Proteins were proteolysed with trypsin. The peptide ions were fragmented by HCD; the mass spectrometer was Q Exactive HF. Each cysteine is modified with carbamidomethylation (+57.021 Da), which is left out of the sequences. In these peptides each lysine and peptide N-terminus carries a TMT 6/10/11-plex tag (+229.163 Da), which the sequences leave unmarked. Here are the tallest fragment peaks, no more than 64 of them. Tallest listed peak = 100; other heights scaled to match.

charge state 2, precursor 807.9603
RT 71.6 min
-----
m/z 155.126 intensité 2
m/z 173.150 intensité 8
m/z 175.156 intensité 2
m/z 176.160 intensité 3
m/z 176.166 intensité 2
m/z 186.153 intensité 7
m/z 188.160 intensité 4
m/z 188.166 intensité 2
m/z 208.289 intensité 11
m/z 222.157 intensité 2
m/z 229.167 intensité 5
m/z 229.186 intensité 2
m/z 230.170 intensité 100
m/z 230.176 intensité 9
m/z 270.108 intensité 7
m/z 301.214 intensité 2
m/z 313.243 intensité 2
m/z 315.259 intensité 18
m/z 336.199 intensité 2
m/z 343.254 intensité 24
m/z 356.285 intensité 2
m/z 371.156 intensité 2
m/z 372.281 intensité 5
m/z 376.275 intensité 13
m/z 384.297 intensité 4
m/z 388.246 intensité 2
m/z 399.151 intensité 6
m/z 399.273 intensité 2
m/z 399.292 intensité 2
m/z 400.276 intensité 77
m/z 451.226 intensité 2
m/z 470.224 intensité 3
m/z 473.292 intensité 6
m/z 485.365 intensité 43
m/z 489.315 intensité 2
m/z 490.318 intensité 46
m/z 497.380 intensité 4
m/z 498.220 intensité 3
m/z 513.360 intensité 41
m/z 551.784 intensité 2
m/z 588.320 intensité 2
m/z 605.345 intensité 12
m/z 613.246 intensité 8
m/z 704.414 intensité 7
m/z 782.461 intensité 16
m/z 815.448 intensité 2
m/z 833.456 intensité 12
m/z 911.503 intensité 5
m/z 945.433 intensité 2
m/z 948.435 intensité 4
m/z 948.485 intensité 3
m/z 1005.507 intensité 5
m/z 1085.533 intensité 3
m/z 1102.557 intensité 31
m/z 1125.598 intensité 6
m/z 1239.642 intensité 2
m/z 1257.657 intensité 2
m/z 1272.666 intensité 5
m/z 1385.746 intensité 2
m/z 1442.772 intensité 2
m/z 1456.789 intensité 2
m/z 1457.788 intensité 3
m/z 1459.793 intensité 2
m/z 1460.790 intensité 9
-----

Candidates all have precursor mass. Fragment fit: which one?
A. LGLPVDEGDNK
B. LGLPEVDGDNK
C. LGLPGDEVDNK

The answer is C.

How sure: 0.99
Peak identities:
230.170 whole tag
270.108 PGD internal
315.259 a1
343.254 b1
372.281 a2
376.275 y1
399.151 PGDE internal
400.276 b2
473.292 y2-NH3
485.365 a3
490.318 y2
498.220 PGDEV internal
513.360 b3
551.784 y8 2+
588.320 y3-NH3
605.345 y3
613.246 PGDEVD internal
704.414 y4
782.461 b6
815.448 y5-H2O
833.456 y5
911.503 b7
948.485 y6
1005.507 y7
1085.533 y8-NH3
1102.557 y8
1125.598 b9
1239.642 b10
1272.666 y10